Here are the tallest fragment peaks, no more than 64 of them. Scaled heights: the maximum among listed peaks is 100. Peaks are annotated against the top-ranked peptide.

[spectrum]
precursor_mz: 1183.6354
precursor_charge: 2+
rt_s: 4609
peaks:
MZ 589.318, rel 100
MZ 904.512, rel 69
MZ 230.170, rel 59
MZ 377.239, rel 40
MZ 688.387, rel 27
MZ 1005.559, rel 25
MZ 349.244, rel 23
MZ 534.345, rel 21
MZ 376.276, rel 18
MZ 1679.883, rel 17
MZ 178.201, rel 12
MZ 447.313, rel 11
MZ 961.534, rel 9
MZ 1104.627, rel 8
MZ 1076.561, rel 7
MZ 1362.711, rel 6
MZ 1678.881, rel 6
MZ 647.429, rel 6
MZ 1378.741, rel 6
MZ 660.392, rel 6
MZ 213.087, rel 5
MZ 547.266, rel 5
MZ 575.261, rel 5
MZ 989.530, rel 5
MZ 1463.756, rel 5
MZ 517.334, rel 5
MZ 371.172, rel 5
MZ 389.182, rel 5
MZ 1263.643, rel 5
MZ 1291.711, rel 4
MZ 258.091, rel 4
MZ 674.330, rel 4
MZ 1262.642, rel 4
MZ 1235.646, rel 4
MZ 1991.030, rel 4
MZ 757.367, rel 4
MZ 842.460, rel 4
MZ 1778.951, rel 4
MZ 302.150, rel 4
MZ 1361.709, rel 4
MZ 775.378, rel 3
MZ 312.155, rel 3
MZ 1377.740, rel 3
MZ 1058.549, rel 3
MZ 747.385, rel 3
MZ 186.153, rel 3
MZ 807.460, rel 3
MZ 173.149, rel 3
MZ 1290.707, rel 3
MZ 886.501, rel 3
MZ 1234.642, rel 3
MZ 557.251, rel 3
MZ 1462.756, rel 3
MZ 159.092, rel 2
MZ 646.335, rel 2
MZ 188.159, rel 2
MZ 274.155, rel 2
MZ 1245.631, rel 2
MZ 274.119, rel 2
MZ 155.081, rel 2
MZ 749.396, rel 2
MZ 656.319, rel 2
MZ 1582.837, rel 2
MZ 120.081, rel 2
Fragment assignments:
* 376.276 = y1
* 447.313 = y2
* 534.345 = y3
* 647.429 = y4
* 807.460 = y5
* 904.512 = y6
* 1005.559 = y7
* 1104.627 = y8
* 1290.707 = y9
* 1377.740 = y10
* 1678.881 = y13
* 377.239 = b1
* 589.318 = b3
* 688.387 = b4
* 842.460 = b6
* 989.530 = b7
* 1076.561 = b8
* 1262.642 = b9
* 1361.709 = b10
* 1462.756 = b11
* 886.501 = y6-H2O
* 1058.549 = b8-H2O
* 349.244 = a1
* 660.392 = a4
* 961.534 = a7
* 1234.642 = a9
* 155.081 = PG internal
* 213.087 = PD internal
* 258.091 = PC[+57.0215] internal
* 274.119 = SW internal
* 302.150 = PGF internal
* 312.155 = PDV internal
* 371.172 = PC[+57.0215]I internal
* 389.182 = PGFS internal
* 575.261 = PGFSW internal
* 674.330 = PGFSWV internal
* 120.081 = immonium F
* 159.092 = immonium W
* 230.170 = whole tag
* 1235.646 = a9 iso1
* 1263.643 = b9 iso1
Candidates: {"[+229.1629]-FPDVPGFSWVTPC[+57.0215]ISAK[+229.1629]": "99%"}
Mods: a TMT 6/10/11-plex tag on the N-terminus, carbamidomethylation on C13 and a TMT 6/10/11-plex tag on K17 | Calculated mass: 2365.2546 Da | Precursor mass error: +0.7 ppm | Backbone bonds with an ion: 14 of 16 | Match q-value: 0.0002 | Order not shown by the fragments: P2-D3, P5-G6

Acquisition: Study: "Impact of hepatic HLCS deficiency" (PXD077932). The sample originates from Mus musculus. Experimental condition: run type: fraction series; material: liver; genotype: Hlcs floxed; time: 24 h fasted; tmt mix: eGFP-injected control and iCre-injected Hlcs liver knockout; fraction: 24. The sample was digested using trypsin. MS2 spectra: HCD, acquired on Orbitrap Fusion Lumos.